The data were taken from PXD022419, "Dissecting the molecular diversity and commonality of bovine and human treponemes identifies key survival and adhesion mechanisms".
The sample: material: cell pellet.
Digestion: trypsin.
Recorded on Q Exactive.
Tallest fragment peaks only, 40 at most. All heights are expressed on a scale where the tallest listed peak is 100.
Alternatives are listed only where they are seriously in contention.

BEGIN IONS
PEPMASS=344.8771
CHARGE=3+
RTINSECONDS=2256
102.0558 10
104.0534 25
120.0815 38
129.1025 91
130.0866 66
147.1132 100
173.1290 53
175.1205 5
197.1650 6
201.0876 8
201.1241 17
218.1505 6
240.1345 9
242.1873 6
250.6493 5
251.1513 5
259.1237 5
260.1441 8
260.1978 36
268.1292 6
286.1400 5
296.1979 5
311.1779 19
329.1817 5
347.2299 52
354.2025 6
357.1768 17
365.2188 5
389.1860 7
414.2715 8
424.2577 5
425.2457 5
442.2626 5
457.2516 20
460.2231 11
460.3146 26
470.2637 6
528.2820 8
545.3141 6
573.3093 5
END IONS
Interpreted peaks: 147.1132 = y1 +K | 260.1978 = y2 +L | 347.2299 = y3 +S | 460.3146 = y4 +L | 260.1441 = b2 +MK | 389.1860 = b3 +E | 460.2231 = b4 +A | 573.3093 = b5 +L | 129.1025 = y1-H2O | 130.0866 = y1-NH3 | 242.1873 = y2-H2O | 545.3141 = a5 | 173.1290 = LS-CO internal | 201.0876 = EA internal | 201.1241 = LS internal | 329.1817 = KEA internal | 102.0558 = imm. E | 104.0534 = imm. M
Candidate peptides:
1) MKEALLSLK, 99%
Modifications: none; Chemical formula: C46H85N11O13S; Calculated mass: 1031.6049 Da; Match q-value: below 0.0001; Neutral mass: 1031.609 Da